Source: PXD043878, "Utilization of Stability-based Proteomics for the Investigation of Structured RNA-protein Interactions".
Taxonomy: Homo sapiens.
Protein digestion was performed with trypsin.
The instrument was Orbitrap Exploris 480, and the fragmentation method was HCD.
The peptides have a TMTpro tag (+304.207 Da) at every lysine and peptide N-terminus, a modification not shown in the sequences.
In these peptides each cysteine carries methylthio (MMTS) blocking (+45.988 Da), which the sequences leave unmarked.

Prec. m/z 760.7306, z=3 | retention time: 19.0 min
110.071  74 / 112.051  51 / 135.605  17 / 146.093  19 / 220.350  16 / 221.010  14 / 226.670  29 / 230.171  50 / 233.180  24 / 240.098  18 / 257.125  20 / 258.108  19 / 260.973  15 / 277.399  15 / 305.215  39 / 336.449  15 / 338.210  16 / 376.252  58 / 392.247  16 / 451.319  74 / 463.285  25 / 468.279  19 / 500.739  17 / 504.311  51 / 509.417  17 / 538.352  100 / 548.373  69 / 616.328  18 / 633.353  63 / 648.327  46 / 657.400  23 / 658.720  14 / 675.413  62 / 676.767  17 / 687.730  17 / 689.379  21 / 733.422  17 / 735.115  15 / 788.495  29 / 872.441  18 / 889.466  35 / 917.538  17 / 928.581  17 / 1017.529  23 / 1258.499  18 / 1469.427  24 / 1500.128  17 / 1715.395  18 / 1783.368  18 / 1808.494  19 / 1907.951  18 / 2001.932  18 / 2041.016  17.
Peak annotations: 110.071 H immonium | 240.098 internal-QE-H2O | 257.125 internal-QQ | 258.108 internal-QE | 305.215 whole tag | 338.210 y3^2 | 376.252 b1 | 451.319 y1 | 504.311 b2 | 538.352 y2 | 616.328 b3-NH3 | 633.353 b3 | 657.400 y3-H2O | 675.413 y3 | 788.495 y4 | 872.441 b5-NH3 | 889.466 b5 | 917.538 y5 | 1017.529 b6
Interpretation: AQEQQQQM(+15.99)AELHSK
P(correct): 99%
Close rivals: none found
Matched intensity: 50%
Protein: Ribosome-binding protein 1 (RRBP1, Q9P2E9)
Protein's organism: Homo sapiens
Measured neutral mass: 2279.170 Da